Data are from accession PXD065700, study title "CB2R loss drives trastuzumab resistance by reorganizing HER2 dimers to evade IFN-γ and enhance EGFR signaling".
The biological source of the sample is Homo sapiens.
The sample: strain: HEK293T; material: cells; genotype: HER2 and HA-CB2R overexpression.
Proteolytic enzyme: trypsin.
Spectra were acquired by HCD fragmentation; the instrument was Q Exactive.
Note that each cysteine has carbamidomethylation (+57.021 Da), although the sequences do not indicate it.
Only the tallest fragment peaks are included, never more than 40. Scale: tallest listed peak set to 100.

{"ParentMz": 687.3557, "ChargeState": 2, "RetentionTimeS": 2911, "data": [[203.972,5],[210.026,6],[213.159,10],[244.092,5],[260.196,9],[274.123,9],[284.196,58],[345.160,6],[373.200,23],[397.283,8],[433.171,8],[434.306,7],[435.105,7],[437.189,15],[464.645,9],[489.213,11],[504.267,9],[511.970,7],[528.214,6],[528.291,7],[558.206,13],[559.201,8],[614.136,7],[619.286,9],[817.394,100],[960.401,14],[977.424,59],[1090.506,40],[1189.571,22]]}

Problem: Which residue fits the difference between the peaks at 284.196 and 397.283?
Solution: The two peaks differ by 113.087; this matches leucine or isoleucine (L/I), residue mass 113.084.

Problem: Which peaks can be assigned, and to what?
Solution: 260.196: y2, 504.267: y4, 619.286: y5, 817.394: y7, 977.424: y8, 489.213: y8 2+, 1090.506: y9, 1189.571: y10, 284.196: b3, 397.283: b4, 960.401: y8-NH3, 213.159: int(IV), 274.123: int(IC), 558.206: int(PTDED)

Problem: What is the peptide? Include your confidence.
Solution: AIVICPTDEDLK (prob. 0.99)

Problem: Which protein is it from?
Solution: Heterogeneous nuclear ribonucleoprotein U-like protein 1 (HNRNPUL1, Q9BUJ2), residues 528 to 539.

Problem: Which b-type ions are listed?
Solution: b3 and b4.

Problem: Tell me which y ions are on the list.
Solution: y2, y4, y5, y7, y8, y9 and y10.

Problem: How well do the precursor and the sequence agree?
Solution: The mass error is +4.4 ppm, as the calculated m/z is 687.3527.